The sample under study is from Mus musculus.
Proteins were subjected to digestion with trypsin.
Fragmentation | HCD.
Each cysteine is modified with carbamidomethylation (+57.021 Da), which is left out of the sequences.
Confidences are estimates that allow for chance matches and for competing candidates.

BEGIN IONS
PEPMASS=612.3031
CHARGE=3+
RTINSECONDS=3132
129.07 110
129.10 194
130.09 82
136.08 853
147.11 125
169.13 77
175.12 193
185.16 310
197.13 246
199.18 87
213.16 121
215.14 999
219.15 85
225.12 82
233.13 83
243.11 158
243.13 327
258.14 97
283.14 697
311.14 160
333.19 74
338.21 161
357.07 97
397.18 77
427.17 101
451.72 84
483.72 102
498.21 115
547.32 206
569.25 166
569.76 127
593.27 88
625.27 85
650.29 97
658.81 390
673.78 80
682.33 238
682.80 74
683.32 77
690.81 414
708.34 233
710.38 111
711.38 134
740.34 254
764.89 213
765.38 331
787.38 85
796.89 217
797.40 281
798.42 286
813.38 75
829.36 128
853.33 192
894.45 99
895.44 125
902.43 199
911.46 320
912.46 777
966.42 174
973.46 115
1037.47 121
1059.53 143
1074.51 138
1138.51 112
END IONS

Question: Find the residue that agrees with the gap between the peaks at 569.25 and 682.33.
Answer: Peak-to-peak difference 113.08; matches leucine or isoleucine (L/I), residue mass 113.08.

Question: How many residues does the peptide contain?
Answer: 15 amino acid residues.

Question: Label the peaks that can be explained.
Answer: 175.12: y1 +R, 498.21: y3 +CY, 569.25: y4 +A, 682.33: y5 +L, 829.36: y6 +M(+15.99), 966.42: y7 +H, 483.72: y7^2+, 1037.47: y8 +A, 1138.51: y9 +T, 569.76: y9^2+, 690.81: y11^2+ +NQ, 740.34: y12^2+ +V, 796.89: y13^2+ +L, 243.13: b2 +EI, 902.43: y7-CH4SO, 451.72: y7-CH4SO^2+, 973.46: y8-CH4SO, 1074.51: y9-CH4SO, 625.27: y10-NH3^2+, 658.81: y11-CH4SO^2+, 708.34: y12-CH4SO^2+, 764.89: y13-CH4SO^2+, 225.12: b2-H2O, 215.14: a2, 136.08: immonium Y

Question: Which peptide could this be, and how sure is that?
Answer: EILVNQTAHM(+15.99)LACYR
Match confidence: 0.99

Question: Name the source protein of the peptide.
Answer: SEC24 homolog D, COPII coat complex component (Sec24d, Q6NXL1), residues 807 to 821.

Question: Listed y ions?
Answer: y1, y3, y4, y5, y6, y7, y8, y9, y11, y12 and y13.

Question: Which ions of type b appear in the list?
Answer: b2.

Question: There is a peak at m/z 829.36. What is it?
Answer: That's y6 at m/z 829.36, in other words the last 6 residues (MLACYR), charge 1+.